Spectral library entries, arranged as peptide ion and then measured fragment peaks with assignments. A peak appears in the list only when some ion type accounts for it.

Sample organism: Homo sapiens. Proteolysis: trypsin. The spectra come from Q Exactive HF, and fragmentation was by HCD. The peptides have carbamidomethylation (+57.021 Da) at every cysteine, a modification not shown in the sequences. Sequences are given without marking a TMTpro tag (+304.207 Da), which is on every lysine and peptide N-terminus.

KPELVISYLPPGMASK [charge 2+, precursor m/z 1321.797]
- 991.558|1000 "y7+"
- 737.518|584 "b1+"
- 1652.031|177 "b9+"
- 894.505|118 "y6+"
- 538.353|108 "y2+"
- 1175.768|100 "b5+"
- 1076.698|91 "b4+"
- 451.320|89 "y1+"
- 1288.851|80 "b6+"
- 709.523|78 "a1+"
- 609.391|78 "y3+"
- 1104.641|76 "y8+"
- 797.452|72 "y5+"
- 305.214|64 "cleaved tag"
- 1538.952|62 "b8+"
- 963.615|58 "b3+"
- 1520.937|57 "b8-H2O+"
- 760.973|46 "b8-H2O++"
- 1375.882|41 "b7+"
- 1354.731|39 "y10+"
- 1510.958|32 "a8+"
- 973.549|32 "y7-H2O+"
- 1906.063|29 "y15+"
- 740.432|29 "y4+"
- 826.520|27 "b9++"
- 1357.870|25 "b7-H2O+"
- 1048.704|22 "a4+"
- 769.977|20 "b8++"
- 1624.034|20 "a9+"
- 541.244|18 "int PPGMAS"
- 454.212|16 "int PPGMA"
- 1267.708|16 "y9+"
- 439.256|15 "int PELV"
- 1467.826|13 "y11+"
- 340.187|12 "int PEL"
- 383.176|11 "int PPGM"
- 1147.771|10 "a5+"
Match confidence: 0.99

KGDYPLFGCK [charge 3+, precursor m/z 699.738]
- 455.287|1000 "b3++"
- 668.373|729 "y3+"
- 451.321|556 "y1+"
- 1025.578|457 "y6+"
- 815.442|455 "y4+"
- 536.818|448 "b4++"
- 305.215|383 "cleaved tag"
- 909.569|309 "b3+"
- 641.886|232 "b6++"
- 1188.645|223 "y7+"
- 611.352|209 "y2+"
- 120.081|161 "Imm-F"
- 1072.639|143 "b4+"
- 585.344|140 "b5++"
- 928.529|100 "y5+"
- 715.424|100 "b7++"
- 1044.642|99 "a4+"
- 737.520|96 "b1+"
- 1360.703|83 "y9+"
- 369.263|75 "b1++"
- 136.076|57 "Imm-Y"
- 1429.843|46 "b7+"
Match confidence: 0.99

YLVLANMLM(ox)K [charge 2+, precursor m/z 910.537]
- 680.430|1000 "b3+"
- 581.363|963 "b2+"
- 468.278|952 "b1+"
- 793.516|571 "b4+"
- 451.320|570 "y1+"
- 878.538|564 "prec-CH4SO++"
- 534.357|460 "y2-CH4SO+"
- 305.214|433 "cleaved tag"
- 864.553|412 "b5+"
- 978.594|359 "b6+"
- 963.562|334 "y6-CH4SO+"
- 1076.647|331 "y7-CH4SO+"
- 440.283|327 "a1+"
- 892.527|301 "y5-CH4SO+"
- 647.441|241 "y3-CH4SO+"
- 1109.634|240 "b7+"
- 1222.715|179 "b8+"
- 1175.714|168 "y8-CH4SO+"
- 553.368|140 "a2+"
- 652.435|136 "a3+"
- 778.480|131 "y4-CH4SO+"
- 598.356|131 "y2+"
- 1288.793|128 "y9-CH4SO+"
- 1027.556|113 "y6+"
- 956.522|112 "y5+"
- 711.440|112 "y3+"
- 1140.639|90 "y7+"
- 1239.713|75 "y8+"
- 842.478|62 "y4+"
- 950.598|62 "a6+"
- 1305.753|61 "b9-CH4SO+"
- 1352.795|41 "y9+"
Match confidence: 0.99

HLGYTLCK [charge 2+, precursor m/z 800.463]
- 442.274|1000 "b1+"
- 1045.569|437 "y6+"
- 414.279|434 "a1+"
- 451.320|410 "y1+"
- 555.358|409 "b2+"
- 611.351|373 "y2+"
- 305.215|368 "cleaved tag"
- 1158.654|301 "y7+"
- 825.485|270 "y4+"
- 775.444|217 "b4+"
- 724.436|209 "y3+"
- 612.385|190 "b3+"
- 747.447|161 "a4+"
- 858.481|136 "b5-H2O+"
- 989.573|125 "b6+"
- 876.491|115 "b5+"
- 527.363|107 "a2+"
- 988.551|103 "y5+"
- 1149.608|69 "b7+"
- 971.566|62 "b6-H2O+"
- 110.072|52 "Imm-H"
- 961.581|50 "a6+"
- 791.459|35 "prec-H2O++"
- 1121.613|29 "a7+"
- 136.076|24 "Imm-Y"
- 322.140|23 "int GYT"
- 848.491|23 "a5+"
Match confidence: 0.99

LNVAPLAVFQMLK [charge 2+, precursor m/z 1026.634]
- 702.448|1000 "b4+"
- 631.410|762 "b3+"
- 451.320|696 "y1+"
- 532.342|660 "b2+"
- 418.299|557 "b1+"
- 564.405|357 "y2+"
- 603.416|294 "a3+"
- 305.214|269 "cleaved tag"
- 971.575|267 "y5+ 13C"
- 695.445|249 "y3+"
- 970.574|228 "y5+"
- 983.622|210 "b7+"
- 390.304|209 "a1+"
- 823.500|185 "y4+"
- 1350.811|145 "y9+"
- 912.588|128 "b6+"
- 674.453|111 "a4+"
- 282.182|107 "int APL"
- 1082.692|98 "b8+"
- 1069.640|90 "y6+"
- 1140.677|79 "y7+"
- 276.135|67 "int FQ"
- 211.145|66 "int PL"
- 1421.847|66 "y10+"
- 381.251|60 "int VAPL"
- 504.348|54 "a2+"
- 1357.816|52 "b10+"
- 806.480|49 "y4-NH3+"
- 528.321|38 "int PLAVF"
- 353.218|38 "int APLA"
- 884.589|35 "a6+"
- 799.501|34 "b5+"
- 120.081|34 "Imm-F"
- 685.422|29 "b4-NH3+"
Match confidence: 0.99

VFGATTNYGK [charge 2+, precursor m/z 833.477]
- 404.283|1000 "b1+"
- 376.288|467 "a1+"
- 508.342|449 "y2+"
- 305.215|426 "cleaved tag"
- 451.321|351 "y1+"
- 1262.672|346 "y9+"
- 671.406|302 "y3+"
- 551.352|299 "b2+"
- 679.411|263 "b4+"
- 987.547|224 "y6+"
- 995.550|212 "b7+"
- 1115.603|196 "y8+"
- 785.449|191 "y4+"
- 886.496|190 "y5+"
- 780.460|189 "b5+"
- 608.374|182 "b3+"
- 1158.614|148 "b8+"
- 651.416|89 "a4+"
- 881.508|88 "b6+"
- 1058.583|75 "y7+"
- 824.964|68 "prec-NH3++"
- 523.357|66 "a2+"
- 1215.631|64 "b9+"
- 863.496|63 "b6-H2O+"
- 824.469|56 "prec-H2O++"
- 1130.615|53 "a8+"
- 977.534|38 "b7-H2O+"
- 752.461|38 "a5+"
- 762.447|33 "b5-H2O+"
- 1245.650|32 "y9-NH3+"
- 768.421|31 "y4-NH3+"
- 967.556|27 "a7+"
- 136.076|27 "Imm-Y"
- 1097.602|25 "y8-H2O+"
- 1244.656|24 "y9-H2O+"
Match confidence: 0.99